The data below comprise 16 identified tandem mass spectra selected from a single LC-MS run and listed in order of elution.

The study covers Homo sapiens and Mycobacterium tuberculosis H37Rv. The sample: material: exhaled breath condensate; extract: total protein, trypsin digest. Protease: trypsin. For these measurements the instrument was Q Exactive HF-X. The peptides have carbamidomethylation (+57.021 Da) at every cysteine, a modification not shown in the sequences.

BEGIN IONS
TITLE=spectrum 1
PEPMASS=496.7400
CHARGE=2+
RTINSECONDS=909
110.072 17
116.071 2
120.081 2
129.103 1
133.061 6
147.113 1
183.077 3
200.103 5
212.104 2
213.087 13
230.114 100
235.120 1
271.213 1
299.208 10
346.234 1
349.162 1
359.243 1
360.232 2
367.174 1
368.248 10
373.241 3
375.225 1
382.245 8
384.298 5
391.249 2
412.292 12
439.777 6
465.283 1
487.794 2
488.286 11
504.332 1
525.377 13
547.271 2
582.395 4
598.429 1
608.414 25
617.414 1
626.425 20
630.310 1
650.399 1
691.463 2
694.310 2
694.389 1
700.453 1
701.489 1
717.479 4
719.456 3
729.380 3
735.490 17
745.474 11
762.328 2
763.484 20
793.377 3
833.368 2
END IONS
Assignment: AQVM[+15.9949]GDLDK
Confidence in the match: probable
Other contenders: nothing close
Monoisotopic mass: 991.4644 Da; Explained intensity: 6%; Source protein: ESX-1 secretion-associated protein EspE (espE, P9WJD3); Organism: Mycobacterium tuberculosis; Neutral mass: 991.465 Da; Residues the ladder does not order: A1-Q2, G5-D6, L7-D8
Assigned peaks: 129.103 -> y1-H2O, 147.113 -> y1, 183.077 -> b2-NH3, 200.103 -> b2, 375.225 -> y3, 547.271 -> y5, 630.310 -> y6-CH4SO, 694.310 -> y6, 729.380 -> y7-CH4SO, 793.377 -> y7

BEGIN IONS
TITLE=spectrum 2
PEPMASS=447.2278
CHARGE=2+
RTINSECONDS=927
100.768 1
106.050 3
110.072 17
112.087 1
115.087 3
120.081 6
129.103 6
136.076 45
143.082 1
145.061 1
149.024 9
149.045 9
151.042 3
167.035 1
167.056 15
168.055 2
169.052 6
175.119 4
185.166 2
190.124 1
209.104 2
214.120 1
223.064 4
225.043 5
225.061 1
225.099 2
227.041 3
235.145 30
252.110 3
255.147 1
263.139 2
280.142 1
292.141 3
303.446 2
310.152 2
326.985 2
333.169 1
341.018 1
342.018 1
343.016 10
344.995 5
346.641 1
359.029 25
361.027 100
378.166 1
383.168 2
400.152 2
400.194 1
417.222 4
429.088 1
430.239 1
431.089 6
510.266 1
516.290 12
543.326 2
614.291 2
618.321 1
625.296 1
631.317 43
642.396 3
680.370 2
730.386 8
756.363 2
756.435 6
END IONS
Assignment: YVDVNQR
Confidence in the match: secure
Other contenders: nothing close
Monoisotopic mass: 892.4403 Da; Explained intensity: 34%; Source protein: Trehalose-6-phosphate synthase (otsA, P9WN11); Organism: Mycobacterium tuberculosis; Neutral mass: 892.441 Da; Residues the ladder does not order: N5-Q6
Assigned peaks: 112.087 -> imm. R-NH3, 136.076 -> imm. Y, 175.119 -> y1, 235.145 -> a2, 263.139 -> b2, 378.166 -> b3, 400.194 -> y3-NH3, 417.222 -> y3, 516.290 -> y4, 614.291 -> y5-NH3, 631.317 -> y5, 730.386 -> y6
Probable second peptide in the scan: HNVIGTPR (2+, m/z 447.25): 252.110 -> b2, 430.239 -> y4, 543.326 -> y5, 642.396 -> y6, 756.435 -> y7

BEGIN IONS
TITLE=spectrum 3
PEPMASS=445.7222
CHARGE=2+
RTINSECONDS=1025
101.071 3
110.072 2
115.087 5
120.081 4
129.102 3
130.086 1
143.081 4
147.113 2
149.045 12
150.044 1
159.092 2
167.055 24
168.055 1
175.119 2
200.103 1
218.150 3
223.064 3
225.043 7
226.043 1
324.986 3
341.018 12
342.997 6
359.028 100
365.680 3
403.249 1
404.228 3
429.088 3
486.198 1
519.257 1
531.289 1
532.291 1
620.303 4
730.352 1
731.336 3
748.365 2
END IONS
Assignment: AAQTDWAK
Confidence in the match: probable
Other contenders: nothing close
Monoisotopic mass: 889.4294 Da; Explained intensity: 17%; Source protein: Putative succinate-semialdehyde dehydrogenase [NADP(+)] 2 (gabD2, P9WNX7); Organism: Mycobacterium tuberculosis; Neutral mass: 889.430 Da; Residues the ladder does not order: none
Assigned peaks: 101.071 -> imm. Q, 115.087 -> a2, 129.102 -> y1-H2O, 130.086 -> y1-NH3, 143.081 -> b2, 147.113 -> y1, 159.092 -> imm. W, 218.150 -> y2, 365.680 -> y6-H2O++, 404.228 -> y3, 519.257 -> y4, 620.303 -> y5, 730.352 -> y6-H2O, 731.336 -> y6-NH3, 748.365 -> y6

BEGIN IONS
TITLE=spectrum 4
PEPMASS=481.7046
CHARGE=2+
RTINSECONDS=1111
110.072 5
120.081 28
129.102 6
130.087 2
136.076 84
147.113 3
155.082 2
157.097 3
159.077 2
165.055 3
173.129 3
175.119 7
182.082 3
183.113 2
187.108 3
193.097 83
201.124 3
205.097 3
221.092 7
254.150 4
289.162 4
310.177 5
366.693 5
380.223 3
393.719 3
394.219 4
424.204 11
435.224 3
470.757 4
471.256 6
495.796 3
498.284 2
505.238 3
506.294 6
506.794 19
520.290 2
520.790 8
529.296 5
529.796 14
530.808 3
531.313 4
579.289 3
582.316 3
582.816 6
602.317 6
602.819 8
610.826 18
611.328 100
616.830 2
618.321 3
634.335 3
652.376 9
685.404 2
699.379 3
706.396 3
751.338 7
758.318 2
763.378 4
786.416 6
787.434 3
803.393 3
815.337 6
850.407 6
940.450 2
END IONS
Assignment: FGDTM[+15.9949]GYR
Confidence in the match: probable
Other contenders: nothing close
Monoisotopic mass: 961.3964 Da; Explained intensity: 24%; Source protein: Uncharacterized protein Rv0048c (Rv0048c, P9WM87); Organism: Mycobacterium tuberculosis; Neutral mass: 961.395 Da; Residues the ladder does not order: D3-Y7
Assigned peaks: 120.081 -> imm. F, 136.076 -> imm. Y, 175.119 -> y1, 205.097 -> b2, 579.289 -> y5-CH4SO, 751.338 -> y7-CH4SO, 758.318 -> y6, 815.337 -> y7

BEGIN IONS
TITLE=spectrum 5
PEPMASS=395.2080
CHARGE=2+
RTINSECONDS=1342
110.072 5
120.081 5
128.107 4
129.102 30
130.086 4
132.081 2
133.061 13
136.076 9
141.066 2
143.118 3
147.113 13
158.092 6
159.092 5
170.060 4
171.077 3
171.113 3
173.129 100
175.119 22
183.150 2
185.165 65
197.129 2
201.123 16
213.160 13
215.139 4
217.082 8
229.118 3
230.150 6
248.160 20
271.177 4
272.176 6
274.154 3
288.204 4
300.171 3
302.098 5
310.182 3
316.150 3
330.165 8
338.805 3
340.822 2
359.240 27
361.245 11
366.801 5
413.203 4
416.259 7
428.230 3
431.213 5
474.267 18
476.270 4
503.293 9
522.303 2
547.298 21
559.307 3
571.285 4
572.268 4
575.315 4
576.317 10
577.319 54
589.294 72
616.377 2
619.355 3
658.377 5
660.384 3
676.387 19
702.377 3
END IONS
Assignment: SLDDAIR
Confidence in the match: secure
Other contenders: nothing close
Monoisotopic mass: 788.4028 Da; Explained intensity: 40%; Neutral mass: 788.401 Da; Residues the ladder does not order: none
Assigned peaks: 158.092 -> y1-NH3, 173.129 -> a2, 175.119 -> y1, 201.123 -> b2, 271.177 -> y2-NH3, 288.204 -> y2, 302.098 -> int(DDA), 316.150 -> b3, 359.240 -> y3, 474.267 -> y4, 571.285 -> y5-H2O, 572.268 -> y5-NH3, 589.294 -> y5, 702.377 -> y6

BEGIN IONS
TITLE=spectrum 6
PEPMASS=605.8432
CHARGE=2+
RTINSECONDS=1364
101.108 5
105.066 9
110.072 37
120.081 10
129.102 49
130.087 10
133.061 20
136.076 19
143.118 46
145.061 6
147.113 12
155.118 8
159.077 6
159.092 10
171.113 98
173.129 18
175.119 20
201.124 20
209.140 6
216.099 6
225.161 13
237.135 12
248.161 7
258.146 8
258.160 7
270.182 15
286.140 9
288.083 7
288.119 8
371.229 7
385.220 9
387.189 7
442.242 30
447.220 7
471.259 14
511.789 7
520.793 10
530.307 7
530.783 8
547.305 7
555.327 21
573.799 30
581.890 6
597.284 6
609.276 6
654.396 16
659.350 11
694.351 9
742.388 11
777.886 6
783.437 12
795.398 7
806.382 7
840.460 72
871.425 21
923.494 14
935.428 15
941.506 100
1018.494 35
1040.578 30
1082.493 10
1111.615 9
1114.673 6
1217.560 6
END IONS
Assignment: VAVTGEVLGHTK
Confidence in the match: secure
Other contenders: nothing close
Monoisotopic mass: 1209.6717 Da; Explained intensity: 66%; Source protein: Large ribosomal subunit protein bL21 (rplU, P9WHC3); Organism: Mycobacterium tuberculosis; Neutral mass: 1209.672 Da; Residues the ladder does not order: none
Assigned peaks: 101.108 -> imm. K, 110.072 -> imm. H, 129.102 -> y1-H2O, 130.087 -> y1-NH3, 143.118 -> a2, 147.113 -> y1, 159.077 -> int(TG), 171.113 -> b2, 173.129 -> int(VT-CO), 201.124 -> int(VT), 248.161 -> y2, 258.146 -> int(VTG), 270.182 -> b3, 286.140 -> int(GEV), 288.119 -> int(TGE), 371.229 -> b4, 385.220 -> y3, 387.189 -> int(VTGE), 442.242 -> y4, 471.259 -> y9++, 511.789 -> y10-H2O++, 520.793 -> y10++, 547.305 -> y11-H2O++, 555.327 -> y5, 654.396 -> y6, 783.437 -> y7, 840.460 -> y8, 923.494 -> y9-H2O, 941.506 -> y9, 1040.578 -> y10, 1111.615 -> y11

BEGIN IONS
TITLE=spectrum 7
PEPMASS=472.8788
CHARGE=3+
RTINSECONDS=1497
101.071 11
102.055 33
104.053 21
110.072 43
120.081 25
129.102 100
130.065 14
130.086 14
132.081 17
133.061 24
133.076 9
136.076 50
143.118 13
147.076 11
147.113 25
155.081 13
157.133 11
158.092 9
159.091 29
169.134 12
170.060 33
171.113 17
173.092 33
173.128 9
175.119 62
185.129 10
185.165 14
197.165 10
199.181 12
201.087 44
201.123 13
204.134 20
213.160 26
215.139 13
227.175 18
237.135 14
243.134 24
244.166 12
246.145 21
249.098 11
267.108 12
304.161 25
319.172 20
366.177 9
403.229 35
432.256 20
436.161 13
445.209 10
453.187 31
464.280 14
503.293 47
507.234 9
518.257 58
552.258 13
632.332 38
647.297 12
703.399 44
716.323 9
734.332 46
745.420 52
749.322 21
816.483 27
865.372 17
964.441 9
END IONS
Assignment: WEHVMSEDVER
Confidence in the match: secure
Other contenders: nothing close
Monoisotopic mass: 1415.6140 Da; Explained intensity: 31%; Source protein: Iron-dependent repressor IdeR (ideR, P9WMH1); Organism: Mycobacterium tuberculosis; Neutral mass: 1415.615 Da; Residues the ladder does not order: W1-H3
Assigned peaks: 102.055 -> imm. E, 104.053 -> imm. M, 110.072 -> imm. H, 158.092 -> y1-NH3, 159.091 -> imm. W, 175.119 -> y1, 304.161 -> y2, 366.177 -> int(EHV), 403.229 -> y3, 453.187 -> b3, 518.257 -> y4, 552.258 -> b4, 647.297 -> y5, 716.323 -> y6-H2O, 734.332 -> y6, 865.372 -> y7, 964.441 -> y8

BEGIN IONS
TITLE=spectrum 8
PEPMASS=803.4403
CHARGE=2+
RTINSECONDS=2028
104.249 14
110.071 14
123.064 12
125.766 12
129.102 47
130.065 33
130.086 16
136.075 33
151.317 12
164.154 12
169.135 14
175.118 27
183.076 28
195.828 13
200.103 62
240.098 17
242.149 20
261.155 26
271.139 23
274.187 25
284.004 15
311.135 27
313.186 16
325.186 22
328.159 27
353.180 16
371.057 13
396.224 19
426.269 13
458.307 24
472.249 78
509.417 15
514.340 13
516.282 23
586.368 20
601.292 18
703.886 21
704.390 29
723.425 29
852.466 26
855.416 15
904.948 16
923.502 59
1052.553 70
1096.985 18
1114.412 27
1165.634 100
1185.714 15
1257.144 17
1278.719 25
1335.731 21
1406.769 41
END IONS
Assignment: AQAGLLEAEHQAIVR
Confidence in the match: secure
Other contenders: nothing close
Monoisotopic mass: 1604.8635 Da; Explained intensity: 56%; Source protein: ESAT-6-like protein EsxO (esxO, P9WNI7); Organism: Mycobacterium tuberculosis; Neutral mass: 1604.866 Da; Residues the ladder does not order: A1-Q2, A12-I13
Assigned peaks: 110.071 -> imm. H, 175.118 -> y1, 183.076 -> b2-NH3, 200.103 -> b2, 242.149 -> int(AGL), 271.139 -> b3, 274.187 -> y2, 311.135 -> b4-NH3, 313.186 -> int(QAI), 328.159 -> b4, 458.307 -> y4, 586.368 -> y5, 601.292 -> b12-H2O++, 703.886 -> y13++, 704.390 -> y13++ M+1, 723.425 -> y6, 852.466 -> y7, 923.502 -> y8, 1052.553 -> y9, 1165.634 -> y10, 1278.719 -> y11, 1335.731 -> y12, 1406.769 -> y13

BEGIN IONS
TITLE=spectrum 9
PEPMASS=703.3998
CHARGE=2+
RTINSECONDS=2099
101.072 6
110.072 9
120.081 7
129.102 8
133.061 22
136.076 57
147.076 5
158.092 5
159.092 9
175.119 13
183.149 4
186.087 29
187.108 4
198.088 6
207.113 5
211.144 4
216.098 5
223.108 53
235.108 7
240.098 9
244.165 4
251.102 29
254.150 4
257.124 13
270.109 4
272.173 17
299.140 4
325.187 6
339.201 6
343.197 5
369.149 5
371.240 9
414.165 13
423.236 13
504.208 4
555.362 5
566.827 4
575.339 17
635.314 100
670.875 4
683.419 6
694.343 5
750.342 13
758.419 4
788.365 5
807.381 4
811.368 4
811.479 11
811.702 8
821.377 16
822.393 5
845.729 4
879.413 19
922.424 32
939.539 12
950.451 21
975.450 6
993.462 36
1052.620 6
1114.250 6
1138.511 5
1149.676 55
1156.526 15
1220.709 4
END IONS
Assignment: NAAPLQQQALVPR
Confidence in the match: secure
Other contenders: nothing close
Monoisotopic mass: 1404.7837 Da; Explained intensity: 27%; Source protein: Conserved protein (Rv1754c, O06790); Organism: Mycobacterium tuberculosis; Neutral mass: 1404.785 Da; Residues the ladder does not order: N1-A2, A9-L10
Assigned peaks: 101.072 -> imm. Q, 158.092 -> a2, 175.119 -> y1, 186.087 -> b2, 240.098 -> b3-NH3, 257.124 -> b3, 272.173 -> y2, 339.201 -> int(PLQ), 371.240 -> y3, 555.362 -> y5, 566.827 -> y10-NH3++, 575.339 -> y10++, 683.419 -> y6, 811.479 -> y7, 939.539 -> y8, 1052.620 -> y9, 1149.676 -> y10, 1220.709 -> y11
Probable second peptide in the scan: SYYATADPDTFR (2+, m/z 703.81): 251.102 -> b2, 414.165 -> b3, 423.236 -> y3, 635.314 -> y5, 750.342 -> y6, 821.377 -> y7, 922.424 -> y8, 993.462 -> y9, 1156.526 -> y10

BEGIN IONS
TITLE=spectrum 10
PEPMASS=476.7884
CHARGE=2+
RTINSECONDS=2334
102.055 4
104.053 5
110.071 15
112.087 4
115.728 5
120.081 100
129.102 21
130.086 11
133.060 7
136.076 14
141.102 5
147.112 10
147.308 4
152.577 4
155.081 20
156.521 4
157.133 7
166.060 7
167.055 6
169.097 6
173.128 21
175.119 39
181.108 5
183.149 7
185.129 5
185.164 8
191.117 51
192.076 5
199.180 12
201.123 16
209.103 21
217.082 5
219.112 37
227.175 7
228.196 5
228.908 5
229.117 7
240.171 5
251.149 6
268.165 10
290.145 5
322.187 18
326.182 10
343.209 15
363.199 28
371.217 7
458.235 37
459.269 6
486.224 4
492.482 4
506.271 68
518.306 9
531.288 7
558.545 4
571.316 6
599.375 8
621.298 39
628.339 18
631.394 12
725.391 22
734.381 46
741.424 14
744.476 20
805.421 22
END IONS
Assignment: LLPGLPADR selected as M+1
Confidence in the match: probable
Other contenders: nothing close
Monoisotopic mass: 950.5549 Da; Explained intensity: 18%; Neutral mass: 951.562 Da (M+1 peak); Residues the ladder does not order: P6-A7
Assigned peaks: 112.087 -> imm. R-NH3, 175.119 -> y1, 199.180 -> a2, 227.175 -> b2, 290.145 -> y2, 363.199 -> y7++, 458.235 -> y4, 571.316 -> y5, 628.339 -> y6, 725.391 -> y7
Probable second peptide in the scan: AHLLPVFR (2+, m/z 476.79): 209.103 -> b2, 322.187 -> b3, 518.306 -> y4, 631.394 -> b6, 744.476 -> y6

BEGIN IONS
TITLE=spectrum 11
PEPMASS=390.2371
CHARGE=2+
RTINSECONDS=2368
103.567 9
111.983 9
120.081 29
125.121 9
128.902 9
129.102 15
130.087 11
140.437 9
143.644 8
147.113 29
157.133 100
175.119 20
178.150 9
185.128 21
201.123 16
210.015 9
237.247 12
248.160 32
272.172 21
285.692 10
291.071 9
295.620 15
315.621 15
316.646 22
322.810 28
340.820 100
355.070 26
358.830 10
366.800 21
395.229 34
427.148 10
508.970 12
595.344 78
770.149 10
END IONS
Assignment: ALSLFTK
Confidence in the match: probable
Other contenders: nothing close
Monoisotopic mass: 778.4589 Da; Explained intensity: 47%; Source protein: Alpha-keto-acid decarboxylase (kdc, P9WG37); Organism: Mycobacterium tuberculosis; Neutral mass: 778.460 Da; Residues the ladder does not order: A1-L2, S3-L4
Assigned peaks: 120.081 -> imm. F, 129.102 -> y1-H2O, 130.087 -> y1-NH3, 147.113 -> y1, 157.133 -> a2, 185.128 -> b2, 201.123 -> int(LS), 248.160 -> y2, 395.229 -> y3, 595.344 -> y5

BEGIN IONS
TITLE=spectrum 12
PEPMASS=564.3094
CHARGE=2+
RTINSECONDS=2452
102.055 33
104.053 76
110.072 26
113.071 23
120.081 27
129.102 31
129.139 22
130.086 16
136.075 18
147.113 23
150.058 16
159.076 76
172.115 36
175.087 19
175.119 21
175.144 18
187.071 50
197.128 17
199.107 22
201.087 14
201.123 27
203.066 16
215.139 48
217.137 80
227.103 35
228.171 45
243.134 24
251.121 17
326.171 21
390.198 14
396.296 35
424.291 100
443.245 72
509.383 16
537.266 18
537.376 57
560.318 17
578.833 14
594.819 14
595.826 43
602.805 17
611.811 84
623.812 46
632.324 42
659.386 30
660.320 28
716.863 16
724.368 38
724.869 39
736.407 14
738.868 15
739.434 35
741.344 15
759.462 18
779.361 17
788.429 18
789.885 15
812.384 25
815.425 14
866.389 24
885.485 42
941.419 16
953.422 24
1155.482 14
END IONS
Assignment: IEPEVVQWK
Confidence in the match: probable
Other contenders: nothing close
Monoisotopic mass: 1126.6023 Da; Explained intensity: 18%; Source protein: Protein LppM (lppM, O53505); Organism: Mycobacterium tuberculosis; Neutral mass: 1126.604 Da; Residues the ladder does not order: I1-E2, V6-W8
Assigned peaks: 102.055 -> imm. E, 129.102 -> y1-H2O, 130.086 -> y1-NH3, 147.113 -> y1, 215.139 -> a2, 243.134 -> b2, 443.245 -> y7++, 560.318 -> y4, 659.386 -> y5, 788.429 -> y6, 885.485 -> y7

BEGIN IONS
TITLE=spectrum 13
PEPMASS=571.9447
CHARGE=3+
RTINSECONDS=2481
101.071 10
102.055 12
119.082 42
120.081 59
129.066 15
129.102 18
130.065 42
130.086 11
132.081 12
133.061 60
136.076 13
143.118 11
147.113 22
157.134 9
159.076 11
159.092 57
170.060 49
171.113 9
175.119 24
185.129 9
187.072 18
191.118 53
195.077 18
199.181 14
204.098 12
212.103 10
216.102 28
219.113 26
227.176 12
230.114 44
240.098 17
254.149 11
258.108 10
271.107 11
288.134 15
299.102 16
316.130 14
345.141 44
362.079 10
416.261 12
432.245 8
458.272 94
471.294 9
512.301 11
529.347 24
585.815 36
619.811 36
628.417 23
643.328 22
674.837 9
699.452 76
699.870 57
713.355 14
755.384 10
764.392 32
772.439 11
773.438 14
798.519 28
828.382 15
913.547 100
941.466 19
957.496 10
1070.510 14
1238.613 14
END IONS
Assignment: AFEQPDGTWHIEGVK
Confidence in the match: probable
Other contenders: nothing close
Monoisotopic mass: 1712.8158 Da; Explained intensity: 21%; Source protein: Broad-specificity linear acyl-CoA dehydrogenase FadE5 (fadE15, O53158); Organism: Mycobacterium tuberculosis; Neutral mass: 1712.812 Da; Residues the ladder does not order: A1-F2, E3-Q4, P5-I11, E12-V14
Assigned peaks: 101.071 -> imm. Q, 102.055 -> imm. E, 120.081 -> imm. F, 129.102 -> y1-H2O, 130.086 -> y1-NH3, 147.113 -> y1, 159.092 -> imm. W, 191.118 -> a2, 219.113 -> b2, 432.245 -> y4, 619.811 -> y11++, 674.837 -> y12-H2O++, 1238.613 -> y11
Probable second peptide in the scan: TQDVAVLQLR (2+, m/z 571.83): 175.119 -> y1, 230.114 -> b2, 345.141 -> b3, 416.261 -> y3, 529.347 -> y4, 628.417 -> y5, 699.452 -> y6, 798.519 -> y7, 913.547 -> y8

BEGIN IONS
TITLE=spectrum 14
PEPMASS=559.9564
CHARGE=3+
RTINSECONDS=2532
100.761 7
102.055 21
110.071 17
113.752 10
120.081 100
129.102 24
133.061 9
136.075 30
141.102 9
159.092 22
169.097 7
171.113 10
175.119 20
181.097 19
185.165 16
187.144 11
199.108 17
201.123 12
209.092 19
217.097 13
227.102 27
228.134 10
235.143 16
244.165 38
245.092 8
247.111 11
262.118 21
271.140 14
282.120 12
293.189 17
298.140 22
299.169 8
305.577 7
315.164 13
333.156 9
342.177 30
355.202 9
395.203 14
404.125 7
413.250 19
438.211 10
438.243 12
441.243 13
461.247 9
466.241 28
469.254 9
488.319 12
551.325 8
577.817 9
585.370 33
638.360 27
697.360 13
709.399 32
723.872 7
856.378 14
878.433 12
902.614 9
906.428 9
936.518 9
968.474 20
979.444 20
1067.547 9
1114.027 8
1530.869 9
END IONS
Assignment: EPAPEAFNIASGHIPK
Confidence in the match: secure
Other contenders: nothing close
Monoisotopic mass: 1676.8522 Da; Explained intensity: 42%; Source protein: 2,4-diaminopentanoate dehydrogenase C-terminal domain-containing protein (Rv0926c, I6WZS8); Organism: Mycobacterium tuberculosis; Neutral mass: 1676.847 Da; Residues the ladder does not order: E1-P2, P4-E5, A6-F7, G12-I14, P15-K16
Assigned peaks: 102.055 -> a1, 110.071 -> imm. H, 120.081 -> imm. F, 129.102 -> y1-H2O, 199.108 -> a2, 209.092 -> b2-H2O, 227.102 -> b2, 244.165 -> y2, 282.120 -> int(SGH), 298.140 -> b3, 299.169 -> int(NIA), 333.156 -> int(AFN), 355.202 -> y7++, 395.203 -> int(SGHI), 551.325 -> y5, 577.817 -> y11++, 638.360 -> y6, 709.399 -> y7, 856.378 -> b8, 936.518 -> y9

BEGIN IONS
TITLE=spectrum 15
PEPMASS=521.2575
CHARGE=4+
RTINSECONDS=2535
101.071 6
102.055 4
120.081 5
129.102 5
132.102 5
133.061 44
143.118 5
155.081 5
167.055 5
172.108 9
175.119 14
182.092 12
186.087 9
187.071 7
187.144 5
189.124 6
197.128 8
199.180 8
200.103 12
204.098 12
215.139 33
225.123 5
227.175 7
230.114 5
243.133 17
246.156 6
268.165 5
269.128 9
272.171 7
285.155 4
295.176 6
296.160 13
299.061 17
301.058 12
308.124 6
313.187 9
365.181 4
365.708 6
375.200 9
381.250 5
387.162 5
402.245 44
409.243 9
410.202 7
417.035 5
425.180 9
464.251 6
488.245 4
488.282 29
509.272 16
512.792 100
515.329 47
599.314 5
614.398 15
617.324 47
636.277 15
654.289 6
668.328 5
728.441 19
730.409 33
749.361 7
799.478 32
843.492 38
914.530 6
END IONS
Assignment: RDDPLEVPHFGAPYSEPR
Confidence in the match: probable
Other contenders: nothing close
Monoisotopic mass: 2080.9967 Da; Explained intensity: 5%; Source protein: Probable lipase LipD (lipD, P95290); Organism: Mycobacterium tuberculosis; Neutral mass: 2081.001 Da; Residues the ladder does not order: R1-D3, P4-G11, A12-Y14, S15-E16
Assigned peaks: 102.055 -> imm. E, 120.081 -> imm. F, 175.119 -> y1, 272.171 -> y2, 387.162 -> b3, 410.202 -> y7++, 488.245 -> y4
Probable second peptide in the scan: QALLELAER (2+, m/z 521.80): 200.103 -> b2, 313.187 -> b3, 375.200 -> y3, 488.282 -> y4, 617.324 -> y5, 730.409 -> y6, 843.492 -> y7, 914.530 -> y8

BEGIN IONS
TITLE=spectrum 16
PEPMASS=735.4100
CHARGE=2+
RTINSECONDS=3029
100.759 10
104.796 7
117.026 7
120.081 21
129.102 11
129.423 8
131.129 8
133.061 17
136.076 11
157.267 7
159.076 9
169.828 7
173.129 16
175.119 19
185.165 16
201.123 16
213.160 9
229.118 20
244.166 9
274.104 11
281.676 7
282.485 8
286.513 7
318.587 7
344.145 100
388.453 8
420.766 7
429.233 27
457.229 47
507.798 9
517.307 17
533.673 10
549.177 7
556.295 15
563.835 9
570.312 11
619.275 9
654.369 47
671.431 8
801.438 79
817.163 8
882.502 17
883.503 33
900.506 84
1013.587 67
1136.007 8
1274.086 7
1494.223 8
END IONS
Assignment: IDDIIVFHQLTR
Confidence in the match: secure
Other contenders: nothing close
Monoisotopic mass: 1468.8038 Da; Explained intensity: 66%; Source protein: ATP-dependent Clp protease ATP-binding subunit ClpC1 (clpC1, P9WPC9); Organism: Mycobacterium tuberculosis; Neutral mass: 1468.805 Da; Residues the ladder does not order: I1-D2, Q9-T11
Assigned peaks: 120.081 -> imm. F, 175.119 -> y1, 185.165 -> int(IV-CO), 201.123 -> a2, 213.160 -> int(IV), 229.118 -> b2, 344.145 -> b3, 429.233 -> a4, 457.229 -> b4, 517.307 -> y4, 563.835 -> y9++, 570.312 -> b5, 654.369 -> y5, 801.438 -> y6, 882.502 -> y7-H2O, 900.506 -> y7, 1013.587 -> y8